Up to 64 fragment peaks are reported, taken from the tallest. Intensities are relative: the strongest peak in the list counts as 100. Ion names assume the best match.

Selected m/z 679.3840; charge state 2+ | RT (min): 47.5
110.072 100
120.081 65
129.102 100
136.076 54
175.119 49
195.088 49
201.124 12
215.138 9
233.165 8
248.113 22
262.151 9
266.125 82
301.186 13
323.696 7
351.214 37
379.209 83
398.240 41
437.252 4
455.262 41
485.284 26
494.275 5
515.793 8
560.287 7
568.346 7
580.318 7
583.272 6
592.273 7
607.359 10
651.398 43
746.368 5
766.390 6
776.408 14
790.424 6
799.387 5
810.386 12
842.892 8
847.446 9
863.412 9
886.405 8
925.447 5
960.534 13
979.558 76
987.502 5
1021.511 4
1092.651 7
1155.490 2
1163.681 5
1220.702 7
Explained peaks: 301.186 -> y3 +PGK | 398.240 -> y4 +P | 455.262 -> y5 +G | 568.346 -> y6 +I | 979.558 -> y11 | 1092.651 -> y12 +I | 1163.681 -> y13 +A | 1220.702 -> y14 +G | 195.088 -> b2 +HG | 266.125 -> b3 +A | 379.209 -> b4 +I | 790.424 -> b9 | 960.534 -> b11 +IG | 129.102 -> y1-H2O | 248.113 -> b3-H2O | 351.214 -> a4 | 201.124 -> internal LS | 110.072 -> immonium H
Proposed peptide: HGAIPGGLSIGPPGK - near certain
Mods: none
Calculated mass: 1356.7514 Da
Error: +1.5 ppm
Matched intensity: 63%
Cleavages seen: 8 of 14
Organism: Mus musculus
Order taken from the database: P5-S9, P13-K15

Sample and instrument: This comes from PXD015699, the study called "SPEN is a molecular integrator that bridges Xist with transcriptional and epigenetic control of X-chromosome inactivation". This one is from Mus musculus. The digest was prepared with trypsin. Instrument and fragmentation method: Q Exactive HF-X, HCD.